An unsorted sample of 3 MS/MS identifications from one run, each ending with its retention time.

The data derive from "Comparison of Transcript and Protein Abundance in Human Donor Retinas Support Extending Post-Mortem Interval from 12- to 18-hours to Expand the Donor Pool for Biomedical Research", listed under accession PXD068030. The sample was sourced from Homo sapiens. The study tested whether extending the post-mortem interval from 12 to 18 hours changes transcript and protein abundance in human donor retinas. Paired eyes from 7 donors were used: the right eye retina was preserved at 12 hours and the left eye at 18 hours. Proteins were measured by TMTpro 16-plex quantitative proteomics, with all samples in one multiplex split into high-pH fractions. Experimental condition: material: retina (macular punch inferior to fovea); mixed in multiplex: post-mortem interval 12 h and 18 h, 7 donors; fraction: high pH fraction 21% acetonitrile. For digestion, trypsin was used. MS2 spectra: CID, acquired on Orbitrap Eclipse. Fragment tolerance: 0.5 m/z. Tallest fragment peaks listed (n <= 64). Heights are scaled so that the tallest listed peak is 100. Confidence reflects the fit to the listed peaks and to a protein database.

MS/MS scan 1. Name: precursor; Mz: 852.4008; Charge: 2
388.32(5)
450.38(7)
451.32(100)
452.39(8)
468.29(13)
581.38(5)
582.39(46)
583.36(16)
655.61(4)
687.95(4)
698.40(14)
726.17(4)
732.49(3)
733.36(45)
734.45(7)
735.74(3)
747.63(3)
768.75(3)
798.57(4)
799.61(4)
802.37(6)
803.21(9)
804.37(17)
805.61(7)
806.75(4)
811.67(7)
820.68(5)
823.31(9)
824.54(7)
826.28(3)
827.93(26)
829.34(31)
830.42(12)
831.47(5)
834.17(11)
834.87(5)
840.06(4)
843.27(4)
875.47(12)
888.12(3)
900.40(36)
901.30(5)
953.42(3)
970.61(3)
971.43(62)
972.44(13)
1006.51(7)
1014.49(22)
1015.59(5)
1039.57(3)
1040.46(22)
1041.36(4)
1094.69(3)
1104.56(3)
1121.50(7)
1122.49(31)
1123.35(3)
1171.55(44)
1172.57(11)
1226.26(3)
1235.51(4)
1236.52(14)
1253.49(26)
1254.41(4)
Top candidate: [TMTpro]-YDDMAAC[Trioxidation]MK[TMTpro]
Probability correct: 90%
Ion assignments: {"y_1": 451.32, "y_2": 582.39, "y_3": 733.36, "y_4": 804.37, "y_5": 875.47, "y_6": 1006.51, "y_7": 1121.50, "y_8": 1236.52, "b_1": 468.29, "b_3": 698.40, "b_4": 829.34, "b_5": 900.40, "b_6": 971.43, "b_7": 1122.49, "b_8": 1253.49, "b_6-H2O": 953.42, "b_8-H2O": 1235.51, "y_1 iso1": 452.39, "y_3 iso1": 734.45, "b_4 iso1": 830.42, "b_5 iso1": 901.30, "b_6 iso1": 972.44, "b_7 iso1": 1123.35, "b_8 iso1": 1254.41}
Recorded at 59.7 min

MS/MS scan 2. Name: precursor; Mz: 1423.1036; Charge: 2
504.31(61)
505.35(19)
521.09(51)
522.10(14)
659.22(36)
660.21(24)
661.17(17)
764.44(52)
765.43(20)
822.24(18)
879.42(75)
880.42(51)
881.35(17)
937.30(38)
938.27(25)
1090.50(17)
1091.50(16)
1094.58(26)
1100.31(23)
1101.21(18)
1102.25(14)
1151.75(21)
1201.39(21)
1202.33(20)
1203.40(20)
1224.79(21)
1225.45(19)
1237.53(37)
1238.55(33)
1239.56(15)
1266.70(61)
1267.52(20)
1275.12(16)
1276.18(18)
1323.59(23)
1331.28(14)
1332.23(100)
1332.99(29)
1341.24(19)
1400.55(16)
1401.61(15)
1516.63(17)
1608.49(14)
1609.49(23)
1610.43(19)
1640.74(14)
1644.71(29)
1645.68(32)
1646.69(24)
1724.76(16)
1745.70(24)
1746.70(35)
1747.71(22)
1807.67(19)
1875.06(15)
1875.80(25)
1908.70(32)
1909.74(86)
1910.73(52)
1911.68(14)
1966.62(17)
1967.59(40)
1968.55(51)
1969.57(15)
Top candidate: [TMTpro]-AQPYDPNFYDETYDYGGFTMM[Oxidation]
Probability correct: 85%
Runners-up: [TMTpro]-AQPYDPNFYDETYDYGGFTM[Oxidation]M - 10%
The peaks do not settle the modification site.
Ion assignments (best match): {"y_6": 659.22, "y_7": 822.24, "y_8": 937.30, "y_9": 1100.31, "y_10": 1201.39, "y_13": 1608.49, "y_16": 1966.62, "b_2": 504.31, "b_4": 764.44, "b_5": 879.42, "b_7": 1090.50, "b_8": 1237.53, "b_9": 1400.55, "b_11": 1644.71, "b_12": 1745.70, "b_13": 1908.70, "b_2 iso1": 505.35, "b_4 iso1": 765.43, "b_5 iso1": 880.42, "y_8 iso1": 938.27, "y_9 iso1": 1101.21, "b_8 iso1": 1238.55, "b_9 iso1": 1401.61, "b_11 iso1": 1645.68}
Recorded at 93.7 min

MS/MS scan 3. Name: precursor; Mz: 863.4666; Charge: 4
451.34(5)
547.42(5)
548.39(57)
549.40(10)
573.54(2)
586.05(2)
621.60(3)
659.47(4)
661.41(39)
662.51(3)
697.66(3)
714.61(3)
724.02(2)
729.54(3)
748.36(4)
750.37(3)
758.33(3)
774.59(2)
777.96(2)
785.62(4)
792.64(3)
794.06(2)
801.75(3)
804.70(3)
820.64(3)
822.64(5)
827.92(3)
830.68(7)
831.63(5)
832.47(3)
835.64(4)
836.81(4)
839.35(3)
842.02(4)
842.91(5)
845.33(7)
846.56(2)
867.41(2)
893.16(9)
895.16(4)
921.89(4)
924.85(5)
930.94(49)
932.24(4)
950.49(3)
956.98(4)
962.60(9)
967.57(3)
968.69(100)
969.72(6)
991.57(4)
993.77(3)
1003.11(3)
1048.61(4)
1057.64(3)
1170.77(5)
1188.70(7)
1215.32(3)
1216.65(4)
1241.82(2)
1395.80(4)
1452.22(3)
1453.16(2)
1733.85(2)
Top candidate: [TMTpro]-DEAQNEGPATESEAPLK[TMTpro]EDGLLPK[TMTpro]
Probability correct: 99%
Ion assignments: {"y_1": 451.34, "y_2": 548.39, "y_3": 661.41, "y_4": 774.59, "y_13++": 1003.11, "y_22+++": 968.69, "b_4": 748.36, "b_6": 991.57, "b_7": 1048.61, "b_9": 1216.65, "b_14": 1733.85, "b_14++": 867.41, "b_21++": 1395.80, "y_7-H2O": 1057.64, "b_12-H2O++": 758.33, "y_22-H2O+++ or y_22-NH3+++": 962.60, "y_3 iso1": 662.51}
Recorded at 62.6 min